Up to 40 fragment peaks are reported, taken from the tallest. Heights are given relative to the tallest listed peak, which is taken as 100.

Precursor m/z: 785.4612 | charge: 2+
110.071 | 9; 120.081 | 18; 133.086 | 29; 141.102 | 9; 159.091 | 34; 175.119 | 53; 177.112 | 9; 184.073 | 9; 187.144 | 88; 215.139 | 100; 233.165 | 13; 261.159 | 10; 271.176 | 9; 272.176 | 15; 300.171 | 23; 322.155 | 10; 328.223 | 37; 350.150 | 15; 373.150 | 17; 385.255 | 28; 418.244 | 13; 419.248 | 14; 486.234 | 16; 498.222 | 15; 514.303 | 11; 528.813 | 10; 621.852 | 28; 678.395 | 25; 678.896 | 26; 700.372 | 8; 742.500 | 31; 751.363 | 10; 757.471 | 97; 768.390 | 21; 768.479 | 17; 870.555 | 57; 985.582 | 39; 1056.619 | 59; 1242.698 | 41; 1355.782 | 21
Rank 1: TILWADLPFKPIR [0.99]
Calculated mass: 1568.9079 Da
Cleavages seen: 8 of 12
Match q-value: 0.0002
From protein: Subunit of tRNA-specific adenosine-34 deaminase (A0A0F7SN77)
Taxon: Phaffia rhodozyma
Annotated peaks: 215.139 = b2, 757.471 = y6, 187.144 = a2, 1056.619 = y9, 870.555 = y7, 175.119 = y1, 1242.698 = y10, 985.582 = y8, 328.223 = b3, 159.091 = immonium W, 385.255 = y3, 621.852 = y10++, 678.896 = y11++ isotope, 678.395 = y11++, 300.171 = int. LW, 1355.782 = y11, 120.081 = immonium F, 373.150 = int. WAD, 486.234 = int. LWAD, 272.176 = int. LW-CO, 514.303 = b4, 528.813 = y9++, 271.176 = y2-NH3, 700.372 = b6

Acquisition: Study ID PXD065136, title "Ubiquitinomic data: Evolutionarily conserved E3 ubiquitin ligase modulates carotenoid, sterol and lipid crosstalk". Species sampled: Phaffia rhodozyma. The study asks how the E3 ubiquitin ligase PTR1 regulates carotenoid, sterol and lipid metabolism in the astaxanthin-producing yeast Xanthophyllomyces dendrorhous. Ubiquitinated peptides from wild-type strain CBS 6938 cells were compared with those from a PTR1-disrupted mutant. Recorded for this sample: strain: CBS 6938; material: cells; time: 12 h culture; extract: K-ε-GG ubiquitin remnant peptide enrichment. For digestion, trypsin was used. Note that the data were acquired on Q Exactive HF-X with HCD fragmentation.